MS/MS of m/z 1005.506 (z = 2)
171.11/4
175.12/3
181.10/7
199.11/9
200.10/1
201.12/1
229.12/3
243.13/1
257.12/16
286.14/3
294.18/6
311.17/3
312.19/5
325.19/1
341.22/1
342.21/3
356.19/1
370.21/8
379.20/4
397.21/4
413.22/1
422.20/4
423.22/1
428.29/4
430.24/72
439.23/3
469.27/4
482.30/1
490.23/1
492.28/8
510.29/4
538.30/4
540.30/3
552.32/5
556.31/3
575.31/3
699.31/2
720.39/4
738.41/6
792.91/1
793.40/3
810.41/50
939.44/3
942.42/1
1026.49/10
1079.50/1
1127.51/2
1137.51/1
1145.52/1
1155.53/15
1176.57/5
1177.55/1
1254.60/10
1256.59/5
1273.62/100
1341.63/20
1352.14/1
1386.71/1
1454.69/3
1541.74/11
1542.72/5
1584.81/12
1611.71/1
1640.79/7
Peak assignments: 175.12 (y1 +R), 430.24 (y4 +PSA), 810.41 (y8), 939.44 (y9 +E), 1026.49 (y10 +S), 1155.53 (y11 +E), 1254.60 (y12 +V), 1341.63 (y13 +S), 1541.74 (y15 +SL), 257.12 (b3 +GAQ), 370.21 (b4 +I), 469.27 (b5 +V), 556.31 (b6 +S), 413.22 (y4-17), 1137.51 (y11-18), 538.30 (b6-18), 738.41 (b8-18), 342.21 (a4), 200.10 (internal AQ), 201.12 (internal SL), 229.12 (internal VE), 341.22 (internal QIV)
Proposed sequence: GAQIVSLSVESEPPADPSAR 0.99
Modifications: none
Formula: C85H140N24O32
Share of listed intensity explained: 50%
Bonds covered: 12 of 19
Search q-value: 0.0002
Species: Verticillium dahliae
Observed mass: 2008.997 Da
Order not fixed by the main ion series: G1-Q3, P13-D16, P17-A19

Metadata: Sample origin: Verticillium dahliae JR2. Conditions of this sample: strain: JR2; material: mycelium; medium: potato dextrose medium; time: 72 h growth; extract: GFP-Trap affinity pull-down. Digestion protease: trypsin. Mass spectrometer: Q Exactive HF. The software merged each recognised isotope cluster into one peak at charge 1.